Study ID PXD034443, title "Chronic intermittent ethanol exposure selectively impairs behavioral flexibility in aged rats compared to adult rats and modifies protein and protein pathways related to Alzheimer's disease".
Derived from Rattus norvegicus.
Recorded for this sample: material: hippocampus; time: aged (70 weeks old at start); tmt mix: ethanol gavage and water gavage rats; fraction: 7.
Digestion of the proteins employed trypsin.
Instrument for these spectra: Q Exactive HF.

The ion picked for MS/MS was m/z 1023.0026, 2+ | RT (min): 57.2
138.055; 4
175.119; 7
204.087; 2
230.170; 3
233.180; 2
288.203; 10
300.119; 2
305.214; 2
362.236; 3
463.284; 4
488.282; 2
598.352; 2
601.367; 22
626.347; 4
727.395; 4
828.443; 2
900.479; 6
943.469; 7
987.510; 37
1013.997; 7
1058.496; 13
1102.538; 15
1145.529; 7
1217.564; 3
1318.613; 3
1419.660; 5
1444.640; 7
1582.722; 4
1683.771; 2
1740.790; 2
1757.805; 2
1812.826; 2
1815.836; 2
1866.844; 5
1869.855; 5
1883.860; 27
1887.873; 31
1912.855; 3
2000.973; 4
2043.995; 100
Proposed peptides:
1. [TMTpro]-GTYTTDDSPSDIAEIR [firm]
Modified residues: a TMTpro tag on the N-terminus | Formula: C80[13C]7H138N20[15N]2O34 | Theoretical neutral mass: 2043.9921 Da | Error: -0.7 ppm | Bond coverage: 12 of 15 | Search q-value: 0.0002 | Order not shown by the fragments: P9-D11, A13-E14
Assigned peaks: 175.12: y(1), 288.20: y(2), 300.12: DSP internal, 305.21: tag ion, 362.24: b(1), 463.28: b(2), 488.28: y(4), 598.35: a(3), 601.37: y(5), 626.35: b(3), 727.40: b(4), 828.44: b(5), 900.48: y(8), 943.47: b(6), 987.51: y(9), 1014.00: p-H2O++, 1058.50: b(7), 1102.54: y(10), 1145.53: b(8), 1217.56: y(11), 1318.61: y(12), 1419.66: y(13), 1444.64: b(11), 1582.72: y(14), 1683.77: y(15), 1757.81: b(14)